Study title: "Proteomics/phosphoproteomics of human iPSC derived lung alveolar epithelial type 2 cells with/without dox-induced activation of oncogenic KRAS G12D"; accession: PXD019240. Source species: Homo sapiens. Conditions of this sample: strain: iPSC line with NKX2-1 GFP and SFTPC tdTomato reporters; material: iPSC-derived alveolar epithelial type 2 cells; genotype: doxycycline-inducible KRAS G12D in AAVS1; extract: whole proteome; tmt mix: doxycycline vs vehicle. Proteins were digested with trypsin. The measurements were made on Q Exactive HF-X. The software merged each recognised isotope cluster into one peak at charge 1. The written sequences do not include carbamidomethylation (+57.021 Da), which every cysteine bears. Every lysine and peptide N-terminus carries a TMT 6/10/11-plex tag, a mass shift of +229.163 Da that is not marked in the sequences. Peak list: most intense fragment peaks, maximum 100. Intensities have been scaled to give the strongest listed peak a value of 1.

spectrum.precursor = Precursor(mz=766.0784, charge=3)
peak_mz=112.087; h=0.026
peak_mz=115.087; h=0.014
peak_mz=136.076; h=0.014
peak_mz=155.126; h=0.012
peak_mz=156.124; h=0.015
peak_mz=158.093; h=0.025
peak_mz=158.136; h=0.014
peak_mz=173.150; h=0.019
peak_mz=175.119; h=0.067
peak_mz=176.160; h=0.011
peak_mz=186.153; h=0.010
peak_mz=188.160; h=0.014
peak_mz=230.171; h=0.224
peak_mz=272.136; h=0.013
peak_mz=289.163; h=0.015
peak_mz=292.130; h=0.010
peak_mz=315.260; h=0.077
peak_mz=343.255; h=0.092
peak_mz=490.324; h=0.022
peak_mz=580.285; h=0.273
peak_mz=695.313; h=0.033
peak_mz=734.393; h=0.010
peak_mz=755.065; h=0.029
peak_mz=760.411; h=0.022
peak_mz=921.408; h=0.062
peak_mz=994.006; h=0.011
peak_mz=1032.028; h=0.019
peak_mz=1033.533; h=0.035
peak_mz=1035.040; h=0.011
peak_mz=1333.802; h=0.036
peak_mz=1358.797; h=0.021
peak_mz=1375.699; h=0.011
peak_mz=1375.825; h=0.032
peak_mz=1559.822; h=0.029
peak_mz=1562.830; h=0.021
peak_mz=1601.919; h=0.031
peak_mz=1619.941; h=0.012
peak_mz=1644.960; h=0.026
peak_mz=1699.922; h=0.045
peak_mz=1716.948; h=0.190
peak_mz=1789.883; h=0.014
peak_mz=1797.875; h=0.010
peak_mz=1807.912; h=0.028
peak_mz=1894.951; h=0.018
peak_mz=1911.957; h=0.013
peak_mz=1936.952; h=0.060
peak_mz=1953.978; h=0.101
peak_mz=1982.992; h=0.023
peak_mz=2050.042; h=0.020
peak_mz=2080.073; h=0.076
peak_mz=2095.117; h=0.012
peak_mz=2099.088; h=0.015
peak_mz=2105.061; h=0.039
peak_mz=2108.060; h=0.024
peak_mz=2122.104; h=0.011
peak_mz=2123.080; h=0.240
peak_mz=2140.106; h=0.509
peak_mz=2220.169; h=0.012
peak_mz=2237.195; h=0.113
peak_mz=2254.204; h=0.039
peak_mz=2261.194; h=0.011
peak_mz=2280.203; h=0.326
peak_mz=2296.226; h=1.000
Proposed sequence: IFGSNKNRPEDYQGGR
Estimated confidence: probable, 90%
Monoisotopic mass: 2295.2126 Da
Explained intensity: 57%
From protein: Protein disulfide-isomerase A6 (PDIA6, Q15084)
Organism: Homo sapiens
Observed mass: 2295.213 Da
Order not shown by the fragments: G3-R8, P9-E10, Y12-Q13
Labelled peaks: immonium R-NH3 (112.09), immonium Y (136.08), y(1)-NH3 (158.09), y(1) (175.12), whole tag (230.17), y(3)-NH3 (272.14), y(3) (289.16), int FGS (292.13), a(1) (315.26), b(1) (343.26), b(2) (490.32), y(5) (580.29), y(6) (695.31), precursor-NH3^3+ (760.41), y(8) (921.41), b(8)-NH3 (1358.80), b(8) (1375.83), b(10) (1601.92), b(11)-NH3 (1699.92), b(11) (1716.95), y(14)-NH3 (1789.88), y(15)-NH3 (1936.95), y(15) (1953.98), b(15) (2122.10), precursor (2296.23)